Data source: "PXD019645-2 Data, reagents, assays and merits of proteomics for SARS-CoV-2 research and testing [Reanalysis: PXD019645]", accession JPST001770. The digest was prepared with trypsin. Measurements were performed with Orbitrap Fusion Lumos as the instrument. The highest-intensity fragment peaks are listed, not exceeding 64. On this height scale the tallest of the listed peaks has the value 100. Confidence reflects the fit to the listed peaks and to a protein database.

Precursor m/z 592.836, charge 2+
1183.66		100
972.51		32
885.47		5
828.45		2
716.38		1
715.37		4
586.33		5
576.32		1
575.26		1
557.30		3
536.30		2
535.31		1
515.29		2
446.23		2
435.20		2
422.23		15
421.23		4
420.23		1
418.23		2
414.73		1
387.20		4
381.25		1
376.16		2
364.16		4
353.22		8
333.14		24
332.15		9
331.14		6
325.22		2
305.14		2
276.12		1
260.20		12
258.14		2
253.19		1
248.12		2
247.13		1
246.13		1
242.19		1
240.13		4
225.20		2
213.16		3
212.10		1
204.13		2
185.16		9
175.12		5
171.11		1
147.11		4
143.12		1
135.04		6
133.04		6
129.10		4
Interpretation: LVSGLEAKPDR
Probability: 99%
Elemental formula: C51H89N15O17 | Theoretical neutral mass: 1183.6561 Da | Cleavages seen: 8 of 10 | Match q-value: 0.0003 | Measured neutral mass: 1183.657 Da | Stretches of unproven order: L1-V2, P9-D10
Fragment matches:
1183.66		100 [unknown]
972.51		32 [y(9)]
885.47		5 [y(8)]
828.45		2 [y(7)]
716.38		1 [unknown]
715.37		4 [y(6)]
586.33		5 [y(5)]
576.32		1 [unknown]
575.26		1 [unknown]
557.30		3 [unknown]
536.30		2 [unknown]
535.31		1 [unknown]
515.29		2 [y(4)]
446.23		2 [unknown]
435.20		2 [unknown]
422.23		15 [unknown]
421.23		4 [unknown]
420.23		1 [unknown]
418.23		2 [unknown]
414.73		1 [y(7)^2+]
387.20		4 [y(3)]
381.25		1 [unknown]
376.16		2 [unknown]
364.16		4 [unknown]
353.22		8 [unknown]
333.14		24 [unknown]
332.15		9 [unknown]
331.14		6 [unknown]
325.22		2 [unknown]
305.14		2 [unknown]
276.12		1 [unknown]
260.20		12 [unknown]
258.14		2 [SGL internal]
253.19		1 [unknown]
248.12		2 [unknown]
247.13		1 [unknown]
246.13		1 [unknown]
242.19		1 [unknown]
240.13		4 [SGL-H2O internal]
225.20		2 [unknown]
213.16		3 [b(2)]
212.10		1 [unknown]
204.13		2 [unknown]
185.16		9 [a(2)]
175.12		5 [y(1)]
171.11		1 [unknown]
147.11		4 [unknown]
143.12		1 [unknown]
135.04		6 [unknown]
133.04		6 [unknown]
129.10		4 [unknown]